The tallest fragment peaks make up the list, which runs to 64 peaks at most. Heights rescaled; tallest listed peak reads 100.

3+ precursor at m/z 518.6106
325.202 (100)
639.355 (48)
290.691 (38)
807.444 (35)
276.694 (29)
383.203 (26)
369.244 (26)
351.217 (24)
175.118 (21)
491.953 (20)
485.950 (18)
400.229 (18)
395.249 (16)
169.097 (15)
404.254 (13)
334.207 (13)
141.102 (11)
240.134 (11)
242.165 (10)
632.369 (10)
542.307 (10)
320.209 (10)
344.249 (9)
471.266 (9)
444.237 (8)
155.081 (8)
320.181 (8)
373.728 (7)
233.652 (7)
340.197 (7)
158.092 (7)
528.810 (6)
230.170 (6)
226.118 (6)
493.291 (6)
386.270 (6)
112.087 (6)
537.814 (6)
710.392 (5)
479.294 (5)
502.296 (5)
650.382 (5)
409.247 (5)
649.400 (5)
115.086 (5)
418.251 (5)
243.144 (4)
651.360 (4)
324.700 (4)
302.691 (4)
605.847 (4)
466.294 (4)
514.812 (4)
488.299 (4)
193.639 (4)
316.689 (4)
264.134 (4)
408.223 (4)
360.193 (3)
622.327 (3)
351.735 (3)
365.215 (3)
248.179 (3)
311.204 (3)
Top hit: [+229.1629]-RPPS[+79.9663]PAPAAPGAR
Confidence: 99%
Modifications: a TMT 6/10/11-plex tag on the N-terminus and phosphorylation on S4
Elemental formula: C62[13C]4H110N20[15N]O20P
Precursor mass error: +1.4 ppm
Explained intensity: 64%
Bond coverage: 10 of 12
Organism: Homo sapiens
Neutral mass: 1552.810 Da
Cleavage: one end was not made by the enzyme
What each peak is:
ion	m/z
y1	175.118
y4	400.229
y5	471.266
y6	542.307
y7	639.355
y7++	320.181
y8	710.392
y9	807.444
b1	386.270
b1++	193.639
b2++	242.165
b3++	290.691
y1-NH3	158.092
y4-NH3	383.203
y7-NH3	622.327
b2-NH3	466.294
b2-NH3++	233.652
b4-H3PO4	649.400
b4-H3PO4++	325.202
b5-H3PO4++	373.728
b6-H3PO4++	409.247
b8-H3PO4++	493.291
b9-H3PO4++	528.810
b11-H3PO4++	605.847
precursor-H3PO4+++	485.950
internal-PA-CO	141.102
internal-PG	155.081
internal-PA	169.097
internal-APG	226.118
internal-APA	240.134
internal-PAPAA	408.223
imm R-NH3	112.087
whole tag	230.170

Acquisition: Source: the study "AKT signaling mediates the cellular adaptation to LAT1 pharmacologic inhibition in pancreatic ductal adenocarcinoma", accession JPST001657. Organism: Homo sapiens. Protein digestion was performed with trypsin. Spectra were acquired on Q Exactive.